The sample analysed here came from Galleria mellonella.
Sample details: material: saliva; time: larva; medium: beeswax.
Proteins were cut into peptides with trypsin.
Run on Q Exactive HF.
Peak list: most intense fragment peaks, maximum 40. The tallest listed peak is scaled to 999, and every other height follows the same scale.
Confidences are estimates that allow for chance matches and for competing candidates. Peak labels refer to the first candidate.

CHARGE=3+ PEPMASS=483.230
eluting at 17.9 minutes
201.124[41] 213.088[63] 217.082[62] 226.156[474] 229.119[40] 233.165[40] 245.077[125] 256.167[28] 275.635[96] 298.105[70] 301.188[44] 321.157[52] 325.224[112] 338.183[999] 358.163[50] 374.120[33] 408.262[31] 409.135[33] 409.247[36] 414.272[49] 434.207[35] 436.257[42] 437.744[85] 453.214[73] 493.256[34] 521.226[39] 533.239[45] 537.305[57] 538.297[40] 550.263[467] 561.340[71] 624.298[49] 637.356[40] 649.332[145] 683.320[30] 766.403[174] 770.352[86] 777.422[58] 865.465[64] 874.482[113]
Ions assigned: {"PD internal": 213.088, "DE-CO internal": 217.082, "PK internal": 226.156, "DE internal": 245.077, "y4^2": 275.635, "b3-H2O": 298.105, "y2-NH3": 321.157, "PKV internal": 325.224, "y2": 338.183, "DEE internal": 374.120, "y7^2": 437.744, "y3": 453.214, "y8-H2O^2": 493.256, "y4-NH3": 533.239, "PKVPD internal": 537.305, "y4": 550.263, "y10^2": 624.298, "y5": 649.332, "y6": 777.422, "y7": 874.482}
First choice: EADEEPKVPDYR
Confidence: high, 99%
Theoretical neutral mass: 1446.6627 Da; Cleavages seen: 7 of 11; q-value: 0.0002; From protein: Inter-alpha-trypsin inhibitor heavy chain H4-like isoform X1 (LOC113522488, A0A6J3CFW0); Position in protein: 390-401; Neutral mass: 1446.668 Da; Order not shown by the fragments: E1-A2, D3-E5, Y11-R12